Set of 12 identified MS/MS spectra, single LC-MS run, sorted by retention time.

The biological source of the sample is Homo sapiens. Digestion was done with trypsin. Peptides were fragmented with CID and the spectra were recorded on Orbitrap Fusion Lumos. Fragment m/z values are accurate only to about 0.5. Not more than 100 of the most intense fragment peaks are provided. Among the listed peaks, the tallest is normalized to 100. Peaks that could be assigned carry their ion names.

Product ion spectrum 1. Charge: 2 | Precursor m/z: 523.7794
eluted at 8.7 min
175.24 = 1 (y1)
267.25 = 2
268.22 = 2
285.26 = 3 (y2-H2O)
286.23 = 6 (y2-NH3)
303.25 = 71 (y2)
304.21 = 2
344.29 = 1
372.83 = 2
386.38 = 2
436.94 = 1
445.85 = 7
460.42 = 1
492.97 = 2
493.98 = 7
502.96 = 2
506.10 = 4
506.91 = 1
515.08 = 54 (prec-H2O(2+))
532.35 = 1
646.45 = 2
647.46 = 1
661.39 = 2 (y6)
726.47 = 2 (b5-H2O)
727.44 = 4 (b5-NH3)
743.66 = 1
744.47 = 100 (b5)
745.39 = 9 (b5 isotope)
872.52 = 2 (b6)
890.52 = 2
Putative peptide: (+229.16)-REGGDQR
Certainty: very likely, 90%

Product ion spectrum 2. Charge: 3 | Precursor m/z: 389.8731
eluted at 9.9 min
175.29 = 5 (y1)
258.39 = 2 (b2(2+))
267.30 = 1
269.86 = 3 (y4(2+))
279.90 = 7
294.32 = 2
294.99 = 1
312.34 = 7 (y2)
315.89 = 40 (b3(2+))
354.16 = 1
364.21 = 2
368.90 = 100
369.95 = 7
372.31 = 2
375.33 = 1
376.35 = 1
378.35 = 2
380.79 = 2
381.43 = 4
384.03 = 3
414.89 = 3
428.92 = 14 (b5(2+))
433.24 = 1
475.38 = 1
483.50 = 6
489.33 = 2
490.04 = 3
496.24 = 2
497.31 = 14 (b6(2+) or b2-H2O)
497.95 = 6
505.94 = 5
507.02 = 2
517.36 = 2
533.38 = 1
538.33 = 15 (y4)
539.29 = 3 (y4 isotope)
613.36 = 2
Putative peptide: (+229.16)-ERDPEHR
Certainty: near certain, 98%

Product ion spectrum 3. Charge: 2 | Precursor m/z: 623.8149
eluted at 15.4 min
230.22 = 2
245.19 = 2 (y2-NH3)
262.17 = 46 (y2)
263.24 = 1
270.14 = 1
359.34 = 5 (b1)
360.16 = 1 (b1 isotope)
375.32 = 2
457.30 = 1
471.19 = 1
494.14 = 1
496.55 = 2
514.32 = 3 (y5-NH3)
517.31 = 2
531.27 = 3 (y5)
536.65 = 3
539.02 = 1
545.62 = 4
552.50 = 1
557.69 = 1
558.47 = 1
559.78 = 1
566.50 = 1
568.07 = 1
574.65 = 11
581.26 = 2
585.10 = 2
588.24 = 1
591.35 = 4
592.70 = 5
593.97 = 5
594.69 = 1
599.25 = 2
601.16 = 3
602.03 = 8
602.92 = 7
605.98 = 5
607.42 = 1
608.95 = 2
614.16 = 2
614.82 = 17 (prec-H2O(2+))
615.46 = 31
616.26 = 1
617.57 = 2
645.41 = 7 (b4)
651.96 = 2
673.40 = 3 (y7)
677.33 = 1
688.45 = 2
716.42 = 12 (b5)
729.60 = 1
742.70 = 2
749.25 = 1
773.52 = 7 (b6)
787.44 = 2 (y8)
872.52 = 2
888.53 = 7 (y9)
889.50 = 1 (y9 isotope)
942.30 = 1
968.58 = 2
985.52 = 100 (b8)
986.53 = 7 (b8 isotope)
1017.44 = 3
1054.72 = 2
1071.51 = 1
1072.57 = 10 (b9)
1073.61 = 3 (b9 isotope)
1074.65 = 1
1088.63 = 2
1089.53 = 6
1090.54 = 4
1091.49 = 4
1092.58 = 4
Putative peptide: (+229.16)-ETNAAGPDSR
Certainty: near certain, 99%

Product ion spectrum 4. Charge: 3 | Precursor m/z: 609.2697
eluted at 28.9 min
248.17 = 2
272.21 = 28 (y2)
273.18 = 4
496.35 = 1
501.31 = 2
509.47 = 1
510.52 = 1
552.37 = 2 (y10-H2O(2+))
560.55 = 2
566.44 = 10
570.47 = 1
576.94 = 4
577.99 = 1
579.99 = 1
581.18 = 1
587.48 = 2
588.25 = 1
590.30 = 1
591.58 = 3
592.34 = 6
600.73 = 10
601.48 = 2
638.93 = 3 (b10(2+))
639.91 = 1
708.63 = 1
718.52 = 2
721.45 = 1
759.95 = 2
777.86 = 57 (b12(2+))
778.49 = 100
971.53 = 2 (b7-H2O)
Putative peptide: (+229.16)-C(+57.02)DAEAGRGDDYDPR
Certainty: very likely, 90%

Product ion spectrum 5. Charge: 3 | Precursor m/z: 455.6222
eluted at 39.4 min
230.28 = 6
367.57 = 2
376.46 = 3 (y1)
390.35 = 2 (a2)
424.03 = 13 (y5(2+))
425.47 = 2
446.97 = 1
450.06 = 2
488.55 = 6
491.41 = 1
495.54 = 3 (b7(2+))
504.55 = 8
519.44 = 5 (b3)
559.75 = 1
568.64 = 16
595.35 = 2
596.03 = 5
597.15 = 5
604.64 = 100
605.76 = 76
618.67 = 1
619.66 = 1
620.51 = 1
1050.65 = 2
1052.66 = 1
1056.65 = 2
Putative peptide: (+229.16)-STTIIFPK(+229.16)
Certainty: very likely, 90%

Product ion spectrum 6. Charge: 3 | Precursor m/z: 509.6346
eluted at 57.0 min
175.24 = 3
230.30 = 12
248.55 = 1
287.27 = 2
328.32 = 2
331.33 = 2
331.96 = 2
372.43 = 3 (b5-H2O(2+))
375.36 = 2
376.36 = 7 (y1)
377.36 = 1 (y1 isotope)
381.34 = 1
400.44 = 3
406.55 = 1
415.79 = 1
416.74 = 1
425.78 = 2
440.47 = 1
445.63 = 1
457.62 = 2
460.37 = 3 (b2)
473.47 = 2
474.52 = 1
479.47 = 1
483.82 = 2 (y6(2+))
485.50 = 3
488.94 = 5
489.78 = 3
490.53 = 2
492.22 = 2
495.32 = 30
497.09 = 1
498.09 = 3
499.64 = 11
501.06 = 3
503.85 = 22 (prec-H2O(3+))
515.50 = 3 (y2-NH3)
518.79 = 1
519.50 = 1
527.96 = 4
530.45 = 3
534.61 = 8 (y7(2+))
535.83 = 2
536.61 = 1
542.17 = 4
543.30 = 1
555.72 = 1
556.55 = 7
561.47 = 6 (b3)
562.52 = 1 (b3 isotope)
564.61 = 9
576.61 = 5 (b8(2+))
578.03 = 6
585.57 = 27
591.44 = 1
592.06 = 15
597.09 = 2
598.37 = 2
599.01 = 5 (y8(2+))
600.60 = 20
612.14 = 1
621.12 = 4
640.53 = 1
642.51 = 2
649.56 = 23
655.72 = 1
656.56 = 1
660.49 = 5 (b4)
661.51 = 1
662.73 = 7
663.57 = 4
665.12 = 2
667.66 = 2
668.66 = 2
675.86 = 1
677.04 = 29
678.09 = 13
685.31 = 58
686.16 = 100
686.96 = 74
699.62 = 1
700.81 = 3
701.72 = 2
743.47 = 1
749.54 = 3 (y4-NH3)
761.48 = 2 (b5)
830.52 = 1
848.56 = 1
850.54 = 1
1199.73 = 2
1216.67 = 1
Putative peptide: (+229.16)-TETVTSFRK(+229.16)
Certainty: very likely, 90%

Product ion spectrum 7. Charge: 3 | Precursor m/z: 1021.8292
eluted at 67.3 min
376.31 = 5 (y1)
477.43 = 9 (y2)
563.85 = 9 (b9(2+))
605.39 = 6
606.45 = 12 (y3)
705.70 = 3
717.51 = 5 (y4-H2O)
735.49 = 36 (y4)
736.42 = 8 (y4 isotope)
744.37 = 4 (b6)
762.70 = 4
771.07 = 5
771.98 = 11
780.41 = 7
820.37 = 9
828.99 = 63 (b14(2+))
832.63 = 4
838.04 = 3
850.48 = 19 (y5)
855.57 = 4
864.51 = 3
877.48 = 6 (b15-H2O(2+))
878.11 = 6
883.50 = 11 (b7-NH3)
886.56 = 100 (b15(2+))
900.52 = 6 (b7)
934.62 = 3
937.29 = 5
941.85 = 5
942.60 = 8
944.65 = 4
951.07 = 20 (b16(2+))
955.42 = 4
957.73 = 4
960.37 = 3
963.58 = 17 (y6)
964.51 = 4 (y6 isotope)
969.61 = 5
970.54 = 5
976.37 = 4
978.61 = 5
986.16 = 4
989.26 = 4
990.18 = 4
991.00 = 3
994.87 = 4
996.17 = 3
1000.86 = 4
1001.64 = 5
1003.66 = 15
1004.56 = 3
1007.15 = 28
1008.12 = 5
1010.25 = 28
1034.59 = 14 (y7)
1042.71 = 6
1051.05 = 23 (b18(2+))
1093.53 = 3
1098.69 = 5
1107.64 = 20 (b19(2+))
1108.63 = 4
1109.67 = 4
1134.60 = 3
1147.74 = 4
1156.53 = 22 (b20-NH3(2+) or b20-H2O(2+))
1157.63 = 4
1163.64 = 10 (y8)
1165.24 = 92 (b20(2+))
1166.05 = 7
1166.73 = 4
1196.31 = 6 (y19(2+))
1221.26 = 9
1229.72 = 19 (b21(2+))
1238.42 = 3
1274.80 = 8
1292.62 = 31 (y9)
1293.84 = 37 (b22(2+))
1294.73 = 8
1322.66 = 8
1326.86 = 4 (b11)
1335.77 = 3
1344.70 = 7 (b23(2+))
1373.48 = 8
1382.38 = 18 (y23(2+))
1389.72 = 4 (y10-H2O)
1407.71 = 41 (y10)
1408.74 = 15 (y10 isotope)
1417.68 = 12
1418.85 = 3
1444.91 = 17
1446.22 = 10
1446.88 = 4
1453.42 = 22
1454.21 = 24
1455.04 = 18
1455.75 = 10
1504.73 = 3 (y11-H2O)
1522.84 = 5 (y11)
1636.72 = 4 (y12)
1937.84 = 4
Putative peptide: (+229.16)-ASNGNARPETVTNDDEEALDEETK(+229.16)
Certainty: near certain, 99%

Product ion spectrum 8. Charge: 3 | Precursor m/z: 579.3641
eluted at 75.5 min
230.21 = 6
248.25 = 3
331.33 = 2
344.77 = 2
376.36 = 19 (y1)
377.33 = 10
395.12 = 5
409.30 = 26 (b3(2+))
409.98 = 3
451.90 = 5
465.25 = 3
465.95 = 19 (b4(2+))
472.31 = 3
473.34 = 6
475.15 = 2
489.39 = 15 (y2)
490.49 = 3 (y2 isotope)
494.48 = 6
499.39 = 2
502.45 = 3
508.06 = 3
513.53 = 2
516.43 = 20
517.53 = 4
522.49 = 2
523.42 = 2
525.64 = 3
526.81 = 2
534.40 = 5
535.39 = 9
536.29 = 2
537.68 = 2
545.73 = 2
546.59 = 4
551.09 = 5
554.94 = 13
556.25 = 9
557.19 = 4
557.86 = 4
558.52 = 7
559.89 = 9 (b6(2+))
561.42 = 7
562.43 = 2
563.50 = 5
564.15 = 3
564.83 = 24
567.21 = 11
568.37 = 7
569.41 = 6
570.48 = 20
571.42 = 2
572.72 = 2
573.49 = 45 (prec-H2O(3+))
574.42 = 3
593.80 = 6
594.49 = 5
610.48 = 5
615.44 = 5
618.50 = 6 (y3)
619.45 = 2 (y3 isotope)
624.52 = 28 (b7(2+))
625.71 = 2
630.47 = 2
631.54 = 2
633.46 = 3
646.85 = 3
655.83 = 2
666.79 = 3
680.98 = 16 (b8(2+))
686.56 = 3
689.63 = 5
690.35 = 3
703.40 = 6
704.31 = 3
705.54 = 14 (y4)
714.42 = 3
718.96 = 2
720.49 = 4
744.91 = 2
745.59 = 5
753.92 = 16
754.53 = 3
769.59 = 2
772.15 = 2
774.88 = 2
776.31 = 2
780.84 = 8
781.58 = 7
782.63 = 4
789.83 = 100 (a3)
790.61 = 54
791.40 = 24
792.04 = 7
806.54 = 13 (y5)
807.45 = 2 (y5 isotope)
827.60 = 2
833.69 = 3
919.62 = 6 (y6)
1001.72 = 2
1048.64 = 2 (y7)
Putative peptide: (+229.16)-TK(+229.16)ELTSELK(+229.16)
Certainty: near certain, 99%

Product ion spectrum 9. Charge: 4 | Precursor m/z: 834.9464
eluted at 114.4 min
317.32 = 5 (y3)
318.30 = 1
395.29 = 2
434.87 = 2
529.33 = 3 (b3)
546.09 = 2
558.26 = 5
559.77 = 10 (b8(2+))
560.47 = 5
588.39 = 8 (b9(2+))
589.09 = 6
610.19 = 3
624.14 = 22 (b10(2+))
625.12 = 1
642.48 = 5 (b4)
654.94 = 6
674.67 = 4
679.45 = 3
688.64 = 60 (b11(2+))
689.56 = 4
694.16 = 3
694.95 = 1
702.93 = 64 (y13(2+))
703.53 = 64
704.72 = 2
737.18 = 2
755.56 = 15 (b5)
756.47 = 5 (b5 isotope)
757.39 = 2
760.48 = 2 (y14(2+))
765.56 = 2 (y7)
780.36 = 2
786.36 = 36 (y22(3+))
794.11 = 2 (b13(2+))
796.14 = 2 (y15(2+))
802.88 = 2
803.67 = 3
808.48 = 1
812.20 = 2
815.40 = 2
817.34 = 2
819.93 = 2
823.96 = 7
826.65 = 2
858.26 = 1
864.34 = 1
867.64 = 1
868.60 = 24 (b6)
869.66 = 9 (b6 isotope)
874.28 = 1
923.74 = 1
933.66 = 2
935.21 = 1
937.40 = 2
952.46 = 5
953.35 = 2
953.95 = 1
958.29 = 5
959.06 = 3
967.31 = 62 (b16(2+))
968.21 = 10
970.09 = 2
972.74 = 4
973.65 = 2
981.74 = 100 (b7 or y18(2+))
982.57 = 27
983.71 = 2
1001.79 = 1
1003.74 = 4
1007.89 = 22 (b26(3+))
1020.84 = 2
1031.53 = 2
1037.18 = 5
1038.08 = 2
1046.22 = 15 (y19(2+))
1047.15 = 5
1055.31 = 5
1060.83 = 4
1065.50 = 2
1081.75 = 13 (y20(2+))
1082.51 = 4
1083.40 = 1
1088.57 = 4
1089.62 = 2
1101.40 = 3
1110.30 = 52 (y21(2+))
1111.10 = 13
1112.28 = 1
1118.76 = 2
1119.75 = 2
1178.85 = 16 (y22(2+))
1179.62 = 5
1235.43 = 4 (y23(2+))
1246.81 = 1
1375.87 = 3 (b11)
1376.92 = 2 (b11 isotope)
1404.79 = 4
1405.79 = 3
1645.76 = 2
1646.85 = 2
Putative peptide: (+229.16)-VAELLLLHGAEPNC(+57.02)ADPATLTRPVHDAAR
Certainty: near certain, 99%

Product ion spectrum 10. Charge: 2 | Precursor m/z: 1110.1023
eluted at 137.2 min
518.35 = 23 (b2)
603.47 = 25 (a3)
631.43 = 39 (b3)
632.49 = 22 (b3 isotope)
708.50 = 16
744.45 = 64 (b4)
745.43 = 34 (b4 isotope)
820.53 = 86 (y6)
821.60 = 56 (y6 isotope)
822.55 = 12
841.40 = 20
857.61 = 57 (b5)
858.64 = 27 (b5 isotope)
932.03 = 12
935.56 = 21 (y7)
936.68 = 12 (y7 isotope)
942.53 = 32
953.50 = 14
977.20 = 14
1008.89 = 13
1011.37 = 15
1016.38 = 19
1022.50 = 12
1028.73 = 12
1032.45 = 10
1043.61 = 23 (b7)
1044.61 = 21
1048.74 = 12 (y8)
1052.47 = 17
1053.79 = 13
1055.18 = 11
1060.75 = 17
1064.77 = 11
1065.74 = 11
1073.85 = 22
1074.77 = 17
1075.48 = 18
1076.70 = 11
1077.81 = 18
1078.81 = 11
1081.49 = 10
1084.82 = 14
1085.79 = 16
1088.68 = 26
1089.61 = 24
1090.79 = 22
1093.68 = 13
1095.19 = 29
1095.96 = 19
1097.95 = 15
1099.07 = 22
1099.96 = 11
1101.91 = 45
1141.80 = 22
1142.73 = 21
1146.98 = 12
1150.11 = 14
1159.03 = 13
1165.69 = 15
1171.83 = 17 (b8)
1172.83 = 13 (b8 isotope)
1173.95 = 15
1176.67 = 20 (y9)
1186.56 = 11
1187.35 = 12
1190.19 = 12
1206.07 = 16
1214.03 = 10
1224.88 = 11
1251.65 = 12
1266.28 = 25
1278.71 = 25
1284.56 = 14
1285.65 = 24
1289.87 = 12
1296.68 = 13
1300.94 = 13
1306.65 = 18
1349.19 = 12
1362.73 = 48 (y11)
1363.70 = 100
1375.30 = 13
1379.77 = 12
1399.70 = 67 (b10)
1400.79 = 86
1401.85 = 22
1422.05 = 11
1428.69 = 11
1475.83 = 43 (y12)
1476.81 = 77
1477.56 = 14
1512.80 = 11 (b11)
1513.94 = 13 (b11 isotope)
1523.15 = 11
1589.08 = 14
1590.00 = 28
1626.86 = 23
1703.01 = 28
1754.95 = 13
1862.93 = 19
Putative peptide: (+229.16)-QC(+57.02)LILGEQIDLLQQYR
Certainty: near certain, 99%

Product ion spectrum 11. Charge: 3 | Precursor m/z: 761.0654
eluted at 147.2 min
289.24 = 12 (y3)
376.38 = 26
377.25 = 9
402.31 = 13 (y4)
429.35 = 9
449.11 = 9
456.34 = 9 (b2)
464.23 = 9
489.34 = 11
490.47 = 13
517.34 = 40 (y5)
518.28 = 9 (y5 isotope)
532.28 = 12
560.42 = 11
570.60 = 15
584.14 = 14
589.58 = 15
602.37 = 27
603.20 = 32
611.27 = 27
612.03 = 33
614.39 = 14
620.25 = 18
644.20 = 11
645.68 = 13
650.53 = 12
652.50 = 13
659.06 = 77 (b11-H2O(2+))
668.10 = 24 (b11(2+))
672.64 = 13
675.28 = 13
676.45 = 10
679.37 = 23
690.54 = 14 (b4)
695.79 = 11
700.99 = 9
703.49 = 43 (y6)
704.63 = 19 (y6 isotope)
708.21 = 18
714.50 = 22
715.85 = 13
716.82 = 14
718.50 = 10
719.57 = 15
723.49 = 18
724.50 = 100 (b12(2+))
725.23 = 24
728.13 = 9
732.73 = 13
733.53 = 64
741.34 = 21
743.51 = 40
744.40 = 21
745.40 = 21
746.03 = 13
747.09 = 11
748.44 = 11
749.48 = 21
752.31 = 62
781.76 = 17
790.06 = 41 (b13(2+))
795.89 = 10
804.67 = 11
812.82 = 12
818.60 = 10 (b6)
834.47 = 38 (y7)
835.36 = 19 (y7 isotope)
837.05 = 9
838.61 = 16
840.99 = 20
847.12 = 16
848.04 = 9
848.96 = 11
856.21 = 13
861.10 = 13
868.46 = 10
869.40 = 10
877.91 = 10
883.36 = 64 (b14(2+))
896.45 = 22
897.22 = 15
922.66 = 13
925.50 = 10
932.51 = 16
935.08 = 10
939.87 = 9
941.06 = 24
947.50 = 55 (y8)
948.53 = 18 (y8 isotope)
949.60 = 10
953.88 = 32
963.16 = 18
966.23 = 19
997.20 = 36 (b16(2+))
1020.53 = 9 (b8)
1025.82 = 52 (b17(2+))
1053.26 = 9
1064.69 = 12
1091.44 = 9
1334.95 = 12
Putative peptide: (+229.16)-LLFSGASDNSIIMWDIGGR
Certainty: very likely, 90%

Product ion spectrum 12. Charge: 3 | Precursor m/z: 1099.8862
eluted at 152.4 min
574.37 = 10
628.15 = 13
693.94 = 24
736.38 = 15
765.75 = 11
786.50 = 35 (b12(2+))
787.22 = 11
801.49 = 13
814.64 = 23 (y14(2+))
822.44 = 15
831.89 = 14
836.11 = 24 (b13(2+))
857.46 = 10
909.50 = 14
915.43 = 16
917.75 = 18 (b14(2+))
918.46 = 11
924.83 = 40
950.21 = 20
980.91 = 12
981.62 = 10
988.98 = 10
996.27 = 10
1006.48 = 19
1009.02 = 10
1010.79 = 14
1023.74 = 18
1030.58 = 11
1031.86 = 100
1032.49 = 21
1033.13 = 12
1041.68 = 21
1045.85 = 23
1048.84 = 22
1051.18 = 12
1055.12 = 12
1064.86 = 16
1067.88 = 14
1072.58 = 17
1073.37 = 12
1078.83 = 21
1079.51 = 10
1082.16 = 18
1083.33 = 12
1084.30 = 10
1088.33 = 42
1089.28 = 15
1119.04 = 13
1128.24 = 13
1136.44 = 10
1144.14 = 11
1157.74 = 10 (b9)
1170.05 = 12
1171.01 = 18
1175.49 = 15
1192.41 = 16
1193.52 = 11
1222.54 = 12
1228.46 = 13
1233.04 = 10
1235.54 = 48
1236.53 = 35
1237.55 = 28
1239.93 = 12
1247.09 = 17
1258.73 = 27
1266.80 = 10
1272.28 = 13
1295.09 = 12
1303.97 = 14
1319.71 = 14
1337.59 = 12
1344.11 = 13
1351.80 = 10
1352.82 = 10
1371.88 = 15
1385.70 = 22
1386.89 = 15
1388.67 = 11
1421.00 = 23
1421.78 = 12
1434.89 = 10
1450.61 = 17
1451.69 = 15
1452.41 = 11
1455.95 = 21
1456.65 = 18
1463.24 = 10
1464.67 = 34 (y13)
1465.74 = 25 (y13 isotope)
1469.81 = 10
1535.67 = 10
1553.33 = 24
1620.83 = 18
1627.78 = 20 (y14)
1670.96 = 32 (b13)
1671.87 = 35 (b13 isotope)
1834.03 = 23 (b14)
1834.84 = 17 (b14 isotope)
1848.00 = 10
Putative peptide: (+229.16)-IPIIVGDYGPMWVYPTSTFDC(+57.02)VVADPR
Certainty: very likely, 90%